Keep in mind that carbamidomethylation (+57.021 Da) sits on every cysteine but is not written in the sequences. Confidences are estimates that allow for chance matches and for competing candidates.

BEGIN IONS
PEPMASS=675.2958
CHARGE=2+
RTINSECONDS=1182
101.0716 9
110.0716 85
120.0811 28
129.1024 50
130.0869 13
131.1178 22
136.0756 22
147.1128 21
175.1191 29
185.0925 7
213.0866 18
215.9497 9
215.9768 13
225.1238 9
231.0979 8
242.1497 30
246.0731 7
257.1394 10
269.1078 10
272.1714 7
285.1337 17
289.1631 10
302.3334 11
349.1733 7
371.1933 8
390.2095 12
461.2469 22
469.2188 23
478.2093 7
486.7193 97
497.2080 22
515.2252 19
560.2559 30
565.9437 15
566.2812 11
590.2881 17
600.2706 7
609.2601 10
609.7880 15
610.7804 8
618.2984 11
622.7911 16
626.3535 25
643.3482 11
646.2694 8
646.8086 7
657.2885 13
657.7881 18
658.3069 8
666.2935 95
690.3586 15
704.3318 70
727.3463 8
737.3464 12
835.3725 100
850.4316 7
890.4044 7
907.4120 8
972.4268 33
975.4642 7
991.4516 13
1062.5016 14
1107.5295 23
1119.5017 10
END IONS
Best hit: ETFHMNEATGGR (0.99)
Formula: C55H84N18O20S | Theoretical neutral mass: 1348.5830 Da | Mass error: -4.4 ppm | Cleavages seen: 10 of 11 | Protein match: Glucose-6-phosphate isomerase (QR46_3070, A0A132NS95) | Species: Giardia duodenalis
Fragment ions: [(835.3725, "y8"), (486.7193, "y9++"), (666.2935, "prec-H2O++"), (110.0716, "imm. H"), (704.3318, "y7"), (972.4268, "y9"), (560.2559, "y10++"), (175.1191, "y1"), (120.0811, "imm. F"), (461.2469, "y5"), (515.2252, "b4"), (213.0866, "b2-H2O"), (285.1337, "internal FH"), (590.2881, "y6"), (390.2095, "y4"), (1119.5017, "y10"), (269.1078, "internal HM"), (257.1394, "internal FH-CO"), (289.1631, "y3"), (610.7804, "y11++"), (646.2694, "b5"), (231.0979, "b2"), (478.2093, "y9-NH3++")]
Likely interfering peptide: LQEQLKEMSDK [z=2] - y1 147.1128, b2 242.1497, y3 349.1733, b3 371.1933, y6 737.3464, y7 850.4316, y9 1107.5295

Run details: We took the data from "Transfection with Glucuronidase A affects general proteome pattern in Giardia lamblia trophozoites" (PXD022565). The biological source of the sample is Giardia duodenalis assemblage B. Digestion of the proteins employed trypsin. The fragmentation method was HCD, and the measurements were made on Q Exactive HF.